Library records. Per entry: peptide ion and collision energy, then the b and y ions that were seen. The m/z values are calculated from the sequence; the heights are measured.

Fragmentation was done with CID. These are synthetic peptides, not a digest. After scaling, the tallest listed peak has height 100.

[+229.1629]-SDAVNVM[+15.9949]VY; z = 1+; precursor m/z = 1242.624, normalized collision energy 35
432.229 20 b2
503.266 13 b3
602.335 28 b4
716.378 47 b5
815.446 84 b6
962.481 48 b7
1061.550 100 b8

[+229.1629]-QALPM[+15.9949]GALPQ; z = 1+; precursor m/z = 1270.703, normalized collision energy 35
358.229 1 b1
429.266 7 b2
542.350 30 b3
639.403 1 b4
729.360 20 y7
786.438 3 b5
842.444 2 y8
843.460 3 b6
913.481 1 y9
914.497 26 b7
1027.581 100 b8
1124.634 3 b9

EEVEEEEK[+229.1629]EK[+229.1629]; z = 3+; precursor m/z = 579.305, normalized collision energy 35
259.092 16 b2
358.161 11 b3
376.276 74 y1
431.792 83 y3^2+
487.203 54 b4
496.313 82 y4^2+
505.318 98 y2
560.834 100 y5^2+
616.246 80 b5
625.356 38 y6^2+
680.820 36 b9^2+
689.877 61 y7^2+
739.411 44 y8^2+
745.289 23 b6
803.932 1 y9^2+
874.331 7 b7

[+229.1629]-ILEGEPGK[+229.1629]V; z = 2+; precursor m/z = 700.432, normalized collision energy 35
315.213 14 y4^2+
343.254 28 b1
456.338 18 b2
475.344 9 y2
529.308 1 y8^2+
532.366 3 y3
585.381 42 b3
629.418 100 y4
642.402 77 b4
758.461 5 y5
771.445 72 b5
815.482 40 y6
868.498 1 b6
925.519 2 b7
944.525 21 y7
1057.609 39 y8

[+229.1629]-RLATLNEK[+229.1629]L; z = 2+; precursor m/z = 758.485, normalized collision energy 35
386.271 20 b1
449.787 1 b6^2+
489.360 50 y2
499.355 4 b2
514.309 2 b7^2+
570.393 5 b3
618.402 10 y3
671.440 30 b4
692.937 100 b8^2+
732.445 19 y4
784.524 6 b5
845.529 11 y5
898.567 12 b6
946.577 14 y6
1017.614 19 y7
1027.610 42 b7
1130.698 38 y8

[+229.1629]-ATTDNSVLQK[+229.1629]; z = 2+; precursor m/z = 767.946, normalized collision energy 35
301.207 32 b1
376.276 85 y1
402.255 24 b2
459.285 8 y6^2+
503.303 16 b3
504.334 5 y2
617.418 33 y3
618.330 100 b4
716.487 2 y4
732.373 13 b5
803.519 2 y5
819.405 14 b6
917.562 65 y6
918.473 55 b7
1031.557 19 b8
1032.589 37 y7
1133.636 39 y8
1159.616 69 b9
1234.684 51 y9

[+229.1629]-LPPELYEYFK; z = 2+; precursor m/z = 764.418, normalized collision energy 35
294.181 13 y2
343.254 42 b1
375.179 1 y5^2+
440.307 2 b2
457.245 22 y3
537.360 2 b3
544.769 4 y8^2+
586.287 11 y4
593.295 16 y9^2+
666.402 31 b4
749.350 19 y5
779.486 57 b5
862.435 11 y6
942.550 17 b6
991.477 2 y7
1071.592 54 b7
1088.530 5 y8
1185.583 100 y9
1234.656 32 b8
1381.724 13 b9

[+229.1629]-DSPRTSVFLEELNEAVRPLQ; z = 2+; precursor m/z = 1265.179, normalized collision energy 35
683.420 5 y6
685.383 1 b4
812.462 2 y7
923.973 2 b14^2+
926.505 1 y8
1001.042 5 y17^2+
1009.026 2 b16^2+
1039.589 6 y9
1049.568 4 y18^2+
1087.076 7 b17^2+
1093.084 100 y19^2+
1119.600 2 b8
1135.603 2 b18^2+
1168.632 6 y10
1192.145 10 b19^2+
1232.684 2 b9
1297.675 1 y11
1361.726 4 b10
1410.759 1 y12
1490.769 2 b11
1557.827 2 y13
1844.975 1 y16
1846.938 3 b14

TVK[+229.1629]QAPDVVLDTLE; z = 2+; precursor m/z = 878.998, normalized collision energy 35
362.192 1 y3
477.219 4 y4
485.282 3 b7^2+
534.816 7 b8^2+
558.381 15 b3
584.350 12 b9^2+
590.303 12 y5
640.892 19 b10^2+
686.440 19 b4
689.372 16 y6
698.406 25 b11^2+
748.930 100 b12^2+
757.477 45 b5
778.940 16 y12^2+
788.440 25 y7
805.472 85 b13^2+
828.474 7 y13^2+
854.530 5 b6
969.557 8 b7
1000.520 25 y9
1068.625 27 b8
1071.557 9 y10
1167.693 47 b9
1199.615 7 y11
1280.778 24 b10
1395.804 9 b11

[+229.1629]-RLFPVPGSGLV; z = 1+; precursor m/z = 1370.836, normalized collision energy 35
386.271 9 b1
499.355 9 b2
529.298 73 y6
628.366 5 y7
646.424 23 b3
725.419 23 y8
743.477 9 b4
842.545 50 b5
872.488 14 y9
939.598 4 b6
985.572 7 y10
996.619 25 b7
1083.651 20 b8
1140.673 29 b9
1253.757 100 b10

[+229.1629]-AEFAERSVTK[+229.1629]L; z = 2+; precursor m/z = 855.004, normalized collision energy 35
301.207 3 b1
430.250 9 b2
466.808 5 y6^2+
467.253 2 b6^2+
489.360 22 y2
510.769 2 b7^2+
531.329 2 y7^2+
566.848 2 y8^2+
577.318 7 b3
590.407 7 y3
610.827 5 b9^2+
640.382 32 y9^2+
648.355 8 b4
689.476 8 y4
704.904 5 y10^2+
776.508 45 y5
777.398 37 b5
789.456 100 b10^2+
932.609 17 y6
933.499 12 b6
1020.531 1 b7
1061.652 2 y7
1119.600 6 b8
1132.689 3 y8
1220.647 14 b9
1279.757 8 y9
1408.800 3 y10